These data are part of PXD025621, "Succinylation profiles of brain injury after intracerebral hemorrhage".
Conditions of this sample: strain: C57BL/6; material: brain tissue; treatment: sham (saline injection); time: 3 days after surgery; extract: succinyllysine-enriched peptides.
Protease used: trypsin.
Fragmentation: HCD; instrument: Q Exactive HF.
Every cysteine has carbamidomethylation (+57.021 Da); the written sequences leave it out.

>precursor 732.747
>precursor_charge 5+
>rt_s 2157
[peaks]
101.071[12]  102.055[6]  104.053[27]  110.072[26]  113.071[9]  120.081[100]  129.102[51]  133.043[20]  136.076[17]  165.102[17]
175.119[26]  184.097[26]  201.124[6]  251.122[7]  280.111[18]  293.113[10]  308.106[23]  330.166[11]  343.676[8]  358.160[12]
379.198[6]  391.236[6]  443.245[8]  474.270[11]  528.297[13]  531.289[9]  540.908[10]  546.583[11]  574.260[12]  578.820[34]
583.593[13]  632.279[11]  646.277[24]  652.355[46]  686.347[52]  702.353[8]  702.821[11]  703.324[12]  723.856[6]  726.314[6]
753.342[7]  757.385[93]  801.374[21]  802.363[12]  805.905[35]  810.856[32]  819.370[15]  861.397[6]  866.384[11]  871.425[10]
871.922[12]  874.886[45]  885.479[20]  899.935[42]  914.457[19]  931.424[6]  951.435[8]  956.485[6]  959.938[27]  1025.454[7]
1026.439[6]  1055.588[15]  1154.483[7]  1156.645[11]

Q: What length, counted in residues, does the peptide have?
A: Residue count: 30.

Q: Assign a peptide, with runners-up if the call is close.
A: K[Succinyl]EGSSHNWQHITDQIGMFCFTGLKPEQVER
ID confidence: 0.99
Runners-up: none found

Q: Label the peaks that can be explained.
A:
101.071  Imm-Q
102.055  Imm-E
104.053  Imm-M
110.072  Imm-H
120.081  Imm-F
133.043  Imm-C(cam)
175.119  y1
201.124  a1
280.111  internal FC-CO
308.106  internal FC
330.166  a2
358.160  b2
379.198  y6^2
443.245  y7^2
528.297  y9^2
531.289  y4
540.908  b13^3
578.820  y10^2
583.593  b14^3
646.277  b10^2
652.355  y11^2
702.821  b11^2
703.324  b11^2+i
723.856  y12-NH3^2
753.342  b12^2
757.385  y6
805.905  y13^2
810.856  b13^2
871.425  y14^2
871.922  y14^2+i
874.886  b14^2
885.479  y7
899.935  y15^2
931.424  b15^2
951.435  b16-NH3^2
956.485  y16^2
959.938  b16^2
1025.454  b17^2
1026.439  b8
1055.588  y9
1154.483  b9
1156.645  y10

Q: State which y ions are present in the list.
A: y1, y4, y6, y7, y9, y10, y11, y13, y14, y15 and y16.

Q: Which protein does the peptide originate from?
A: Aspartate aminotransferase, mitochondrial (Got2, P05202), residues 364 to 393.